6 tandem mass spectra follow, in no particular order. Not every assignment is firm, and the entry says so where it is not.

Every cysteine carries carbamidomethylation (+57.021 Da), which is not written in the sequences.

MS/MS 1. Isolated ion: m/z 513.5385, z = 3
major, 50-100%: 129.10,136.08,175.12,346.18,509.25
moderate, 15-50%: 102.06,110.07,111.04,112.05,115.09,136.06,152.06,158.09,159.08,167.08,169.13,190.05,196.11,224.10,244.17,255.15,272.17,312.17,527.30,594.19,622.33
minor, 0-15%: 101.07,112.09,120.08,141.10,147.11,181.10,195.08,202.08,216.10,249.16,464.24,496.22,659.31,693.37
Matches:
- SQT(+79.97)QS(+79.97)PGALYGNR (likely, 70%)
- S(+79.97)QTQS(+79.97)PGALYGNR (unlikely, 25%)
Same sequence; the site is what is uncertain.
Peak assignments (best match):
509.25 y4
136.08 immonium Y
175.12 y1
346.18 y3
622.33 y5
158.09 y1-NH3
594.19 b5-H3PO4
101.07 immonium Q
216.10 b2
693.37 y6
112.09 immonium R-NH3

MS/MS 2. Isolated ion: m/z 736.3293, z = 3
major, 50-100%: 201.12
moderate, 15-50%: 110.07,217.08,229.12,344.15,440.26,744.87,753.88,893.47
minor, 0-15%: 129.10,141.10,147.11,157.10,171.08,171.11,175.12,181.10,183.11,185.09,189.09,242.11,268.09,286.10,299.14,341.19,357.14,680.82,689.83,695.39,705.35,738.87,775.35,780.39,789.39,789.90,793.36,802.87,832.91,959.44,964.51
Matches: unassigned

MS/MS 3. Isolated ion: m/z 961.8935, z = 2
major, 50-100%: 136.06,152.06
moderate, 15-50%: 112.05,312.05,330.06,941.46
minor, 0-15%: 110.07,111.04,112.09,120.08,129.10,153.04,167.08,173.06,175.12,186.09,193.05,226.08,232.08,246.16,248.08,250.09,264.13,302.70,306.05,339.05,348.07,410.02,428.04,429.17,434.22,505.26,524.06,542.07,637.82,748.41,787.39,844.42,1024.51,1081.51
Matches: not identified

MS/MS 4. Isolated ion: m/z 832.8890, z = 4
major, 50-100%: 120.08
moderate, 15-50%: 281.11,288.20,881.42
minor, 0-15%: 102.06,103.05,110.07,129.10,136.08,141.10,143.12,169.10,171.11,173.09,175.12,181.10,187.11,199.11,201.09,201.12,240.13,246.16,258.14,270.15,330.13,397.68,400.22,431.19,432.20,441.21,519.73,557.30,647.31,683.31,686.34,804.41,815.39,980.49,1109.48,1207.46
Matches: no confident match

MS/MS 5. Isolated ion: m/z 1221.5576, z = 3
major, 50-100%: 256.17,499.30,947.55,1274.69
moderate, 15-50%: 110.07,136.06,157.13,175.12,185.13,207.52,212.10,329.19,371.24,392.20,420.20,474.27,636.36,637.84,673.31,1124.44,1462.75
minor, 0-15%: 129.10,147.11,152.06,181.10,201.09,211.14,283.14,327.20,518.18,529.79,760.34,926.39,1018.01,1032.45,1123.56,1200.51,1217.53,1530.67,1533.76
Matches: no peptide assigned

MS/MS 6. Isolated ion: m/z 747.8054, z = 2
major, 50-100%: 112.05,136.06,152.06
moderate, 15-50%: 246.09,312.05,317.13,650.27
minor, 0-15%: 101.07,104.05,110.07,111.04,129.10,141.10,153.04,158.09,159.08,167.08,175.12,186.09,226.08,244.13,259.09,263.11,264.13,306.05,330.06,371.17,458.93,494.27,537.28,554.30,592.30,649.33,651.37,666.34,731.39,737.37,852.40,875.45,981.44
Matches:
- MNAVEDAPTSHS(+79.97)R (possible, 50%)
- MNAVEDAPTS(+79.97)HSR (unlikely, 25%)
- MNAVEDAPT(+79.97)SHSR (unlikely, 20%)
Same sequence; the site is what is uncertain.
Peak assignments (best match):
246.09 b2
317.13 b3
981.44 y9-H3PO4
737.37 y7-H3PO4
175.12 y1
666.34 y6-H3PO4
104.05 immonium M
852.40 y8-H3PO4
158.09 y1-NH3
110.07 immonium H

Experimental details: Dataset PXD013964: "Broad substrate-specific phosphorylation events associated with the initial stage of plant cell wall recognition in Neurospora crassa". Source organism: Neurospora crassa. Spectrometer: Q Exactive.